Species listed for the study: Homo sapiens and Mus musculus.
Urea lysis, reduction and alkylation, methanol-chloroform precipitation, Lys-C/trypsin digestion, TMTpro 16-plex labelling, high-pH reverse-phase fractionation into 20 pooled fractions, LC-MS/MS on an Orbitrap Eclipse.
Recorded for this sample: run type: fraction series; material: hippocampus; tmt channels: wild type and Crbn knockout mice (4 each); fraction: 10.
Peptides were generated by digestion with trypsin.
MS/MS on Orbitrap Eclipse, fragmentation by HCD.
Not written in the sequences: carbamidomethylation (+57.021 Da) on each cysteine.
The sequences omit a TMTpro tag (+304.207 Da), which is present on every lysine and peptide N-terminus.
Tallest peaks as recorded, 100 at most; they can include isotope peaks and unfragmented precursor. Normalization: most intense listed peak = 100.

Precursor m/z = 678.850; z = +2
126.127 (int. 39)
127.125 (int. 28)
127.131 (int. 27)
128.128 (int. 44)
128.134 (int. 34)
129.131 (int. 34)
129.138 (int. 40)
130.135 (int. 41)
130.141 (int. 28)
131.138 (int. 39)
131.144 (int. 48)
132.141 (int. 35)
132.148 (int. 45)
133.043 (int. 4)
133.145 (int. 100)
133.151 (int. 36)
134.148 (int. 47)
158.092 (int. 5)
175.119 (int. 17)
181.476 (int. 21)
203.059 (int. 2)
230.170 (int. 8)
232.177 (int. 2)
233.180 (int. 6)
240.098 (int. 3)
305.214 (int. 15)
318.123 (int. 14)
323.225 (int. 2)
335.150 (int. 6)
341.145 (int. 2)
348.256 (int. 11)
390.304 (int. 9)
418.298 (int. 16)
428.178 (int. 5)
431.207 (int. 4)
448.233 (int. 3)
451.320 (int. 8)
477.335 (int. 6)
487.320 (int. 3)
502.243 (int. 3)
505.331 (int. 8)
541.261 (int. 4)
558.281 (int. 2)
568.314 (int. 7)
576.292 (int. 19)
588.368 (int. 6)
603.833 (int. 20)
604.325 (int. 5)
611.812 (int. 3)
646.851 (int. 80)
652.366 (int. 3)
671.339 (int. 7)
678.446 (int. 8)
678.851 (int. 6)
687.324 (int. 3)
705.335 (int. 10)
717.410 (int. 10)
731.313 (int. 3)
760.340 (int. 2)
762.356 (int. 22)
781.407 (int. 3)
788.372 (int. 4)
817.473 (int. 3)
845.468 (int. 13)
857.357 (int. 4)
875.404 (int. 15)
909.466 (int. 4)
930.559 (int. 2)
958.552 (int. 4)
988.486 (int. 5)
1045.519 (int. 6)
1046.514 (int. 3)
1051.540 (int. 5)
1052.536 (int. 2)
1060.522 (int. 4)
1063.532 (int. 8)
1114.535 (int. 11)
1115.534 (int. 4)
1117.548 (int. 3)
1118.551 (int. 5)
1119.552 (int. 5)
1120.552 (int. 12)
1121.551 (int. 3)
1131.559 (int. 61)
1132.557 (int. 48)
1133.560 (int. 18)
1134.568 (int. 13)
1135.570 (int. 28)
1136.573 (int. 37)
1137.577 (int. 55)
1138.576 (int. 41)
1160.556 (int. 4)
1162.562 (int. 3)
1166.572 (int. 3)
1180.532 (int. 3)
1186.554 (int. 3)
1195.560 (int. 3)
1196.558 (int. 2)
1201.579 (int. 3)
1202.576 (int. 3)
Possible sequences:
- LSM[Oxidation]EQICR (confidence 99%)
Molecular formula: C49[13C]7H98N14[15N]2O18S2 | Theoretical neutral mass: 1355.6862 Da | Source protein: Serine/threonine-protein kinase SIK3 (Sik3, Q6P4S6) | Position in protein: 306-313 | Observed mass: 1355.685 Da | Order not shown by the fragments: none
Fragment annotation: 126.13 reporter, 127.13 reporter, 127.13 reporter, 128.13 reporter, 128.13 reporter, 129.13 reporter, 129.14 reporter, 130.14 reporter, 130.14 reporter, 131.14 reporter, 131.14 reporter, 132.14 reporter, 132.15 reporter, 133.04 immonium C(cam), 133.15 reporter, 133.15 reporter, 134.15 reporter, 158.09 y1-NH3, 175.12 y1, 305.21 whole tag, 318.12 y2-NH3, 335.15 y2, 390.30 a1, 418.30 b1, 431.21 y3-NH3, 448.23 y3, 477.34 a2, 487.32 b2-H2O, 505.33 b2, 558.28 y4-H2O, 576.29 y4, 588.37 b3-CH4SO, 646.85 precursor-CH4SO(2+), 652.37 b3, 678.85 precursor(2+), 687.32 y5-H2O, 705.34 y5, 717.41 b4-CH4SO, 781.41 b4, 788.37 y6-CH4SO, 845.47 b5-CH4SO, 875.40 y7-CH4SO, 909.47 b5, 958.55 b6-CH4SO